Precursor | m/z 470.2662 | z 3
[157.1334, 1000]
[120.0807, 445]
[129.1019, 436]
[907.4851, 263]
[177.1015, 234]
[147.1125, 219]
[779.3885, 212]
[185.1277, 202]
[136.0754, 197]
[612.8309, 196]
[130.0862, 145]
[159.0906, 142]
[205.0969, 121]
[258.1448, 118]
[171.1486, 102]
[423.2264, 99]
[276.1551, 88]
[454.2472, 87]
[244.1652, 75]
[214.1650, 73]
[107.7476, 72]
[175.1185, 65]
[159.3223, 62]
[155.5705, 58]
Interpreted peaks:
ion	m/z
y1	147.1125
y2	276.1551
y3	423.2264
y6	779.3885
y7	907.4851
y7++	454.2472
y10++	612.8309
b2	185.1277
y1-H2O	129.1019
y1-NH3	130.0862
y2-H2O	258.1448
a2	157.1334
internal-GF-CO	177.1015
internal-GF	205.0969
imm. F	120.0807
Best hit: AIGFIKENLFEK (confidence 99%)
Modified residues: none
Chemical formula: C67H105N15O18
Calculated mass: 1407.7762 Da
Explained intensity: 82%
Bonds covered: 6 of 11
Measured neutral mass: 1407.777 Da
Order taken from the database: A1-I2, G3-I5, E7-L9

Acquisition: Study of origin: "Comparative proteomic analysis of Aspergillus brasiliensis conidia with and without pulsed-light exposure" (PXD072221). Organism: Aspergillus brasiliensis CBS 101740. Recorded for this sample: strain: CBS 101740; material: conidia; treatment: untreated control; dose: 0 J/cm2. The digesting enzyme was trypsin. MS instrument: Q Exactive HF.